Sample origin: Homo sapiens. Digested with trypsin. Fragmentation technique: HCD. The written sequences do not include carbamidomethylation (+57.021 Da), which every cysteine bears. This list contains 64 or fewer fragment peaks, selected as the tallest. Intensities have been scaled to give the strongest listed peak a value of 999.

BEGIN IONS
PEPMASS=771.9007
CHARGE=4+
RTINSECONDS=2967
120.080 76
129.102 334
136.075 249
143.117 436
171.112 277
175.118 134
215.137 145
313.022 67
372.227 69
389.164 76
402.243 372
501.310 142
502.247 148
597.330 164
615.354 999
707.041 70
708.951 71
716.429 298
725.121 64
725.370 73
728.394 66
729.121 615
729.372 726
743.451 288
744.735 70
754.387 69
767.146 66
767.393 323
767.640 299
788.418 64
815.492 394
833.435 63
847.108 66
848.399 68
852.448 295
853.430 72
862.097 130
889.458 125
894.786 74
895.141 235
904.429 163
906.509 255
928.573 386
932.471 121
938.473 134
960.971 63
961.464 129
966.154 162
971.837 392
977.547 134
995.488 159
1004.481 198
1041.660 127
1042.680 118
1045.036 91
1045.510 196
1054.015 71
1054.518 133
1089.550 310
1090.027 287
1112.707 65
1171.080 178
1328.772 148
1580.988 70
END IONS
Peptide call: AVTEQGHELSNEERNLLSVAYKNVVGAR isolated at M+1
Est. probability: 0.90
Other contenders: none
Elemental formula: C131H215N41O45
Calculated monoisotopic mass: 3082.5796 Da
Explained intensity: 65%
Backbone bonds with an ion: 16 of 27
Organism: Homo sapiens
Peak identities:
immonium Y 136.08
a2 143.12
b2 171.11
y1 175.12
y7²⁺ 372.23
y4 402.24
y5 501.31
y6 615.35
y19³⁺ 707.04
y26⁴⁺ 729.12
y26⁴⁺ iso1 729.37
y7 743.45
y20³⁺ 744.74
p-H2O⁴⁺ 767.15
p-NH3⁴⁺ 767.39
p-NH3⁴⁺ iso1 767.64
y22³⁺ 833.44
y23³⁺ 852.45
b24³⁺ 894.79
y24³⁺ 895.14
b16²⁺ 904.43
y8 906.51
b17²⁺ 960.97
y26³⁺ 971.84
y9 977.55
b18-H2O²⁺ 995.49
b18²⁺ 1004.48
b19-NH3²⁺ 1045.51
b19²⁺ 1054.02
b19²⁺ iso1 1054.52
b20²⁺ 1089.55
b21²⁺ 1171.08